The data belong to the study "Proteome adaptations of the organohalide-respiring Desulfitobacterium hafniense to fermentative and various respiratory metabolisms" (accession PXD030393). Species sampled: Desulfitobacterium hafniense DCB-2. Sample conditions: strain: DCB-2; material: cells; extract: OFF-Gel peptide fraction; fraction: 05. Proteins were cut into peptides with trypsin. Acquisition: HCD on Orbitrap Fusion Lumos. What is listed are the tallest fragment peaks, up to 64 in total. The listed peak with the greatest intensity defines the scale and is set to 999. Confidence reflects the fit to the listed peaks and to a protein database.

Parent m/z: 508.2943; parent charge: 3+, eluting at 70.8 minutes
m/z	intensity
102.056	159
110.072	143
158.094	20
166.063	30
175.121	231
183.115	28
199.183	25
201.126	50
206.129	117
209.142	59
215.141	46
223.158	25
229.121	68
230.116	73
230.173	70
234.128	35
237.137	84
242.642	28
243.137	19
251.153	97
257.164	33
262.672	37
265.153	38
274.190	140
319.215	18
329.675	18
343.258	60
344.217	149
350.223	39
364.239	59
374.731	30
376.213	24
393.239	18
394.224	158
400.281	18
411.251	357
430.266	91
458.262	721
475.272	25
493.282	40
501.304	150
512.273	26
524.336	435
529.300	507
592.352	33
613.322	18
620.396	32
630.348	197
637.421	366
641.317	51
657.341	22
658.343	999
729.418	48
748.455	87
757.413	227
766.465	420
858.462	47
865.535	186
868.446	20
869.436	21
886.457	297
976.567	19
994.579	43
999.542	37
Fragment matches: 102.06 (Imm-E) | 110.07 (Imm-H) | 158.09 (y1-NH3) | 175.12 (y1) | 201.13 (int. EV-CO) | 206.13 (y3 2+) | 209.14 (int. HV-CO) | 215.14 (int. EI-CO) | 223.16 (int. IH-CO) | 229.12 (int. EV) | 230.17 (whole tag) | 237.14 (int. HV) | 243.14 (int. EI) | 251.15 (int. IH) | 257.16 (y2-NH3) | 262.67 (y4 2+) | 274.19 (y2) | 319.22 (y5 2+) | 344.22 (b1) | 350.22 (int. IHV) | 364.24 (int. IIH) | 374.73 (y6-H2O 2+) | 393.24 (y3-H2O) | 394.22 (y3-NH3) | 411.25 (y3) | 430.27 (a2) | 458.26 (b2) | 493.28 (int. EIIH) | 501.30 (a3) | 512.27 (b3-NH3) | 524.34 (y4) | 529.30 (b3) | 620.40 (y5-NH3) | 630.35 (a4) | 637.42 (y5) | 641.32 (b4-NH3) | 658.34 (b4) | 729.42 (a5) | 748.46 (y6-H2O) | 757.41 (b5) | 766.47 (y6) | 858.46 (a6) | 865.54 (y7) | 868.45 (b6-H2O) | 869.44 (b6-NH3) | 886.46 (b6) | 976.57 (y8-H2O) | 994.58 (y8) | 999.54 (b7)
Best match: (tmt)-NNAEVEIIHVR (0.99)
Chemical formula: C63[13C]4H112N19[15N]O20
Mass error: +9.5 ppm
Bonds covered: 10 of 10
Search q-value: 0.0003
Neutral mass: 1521.861 Da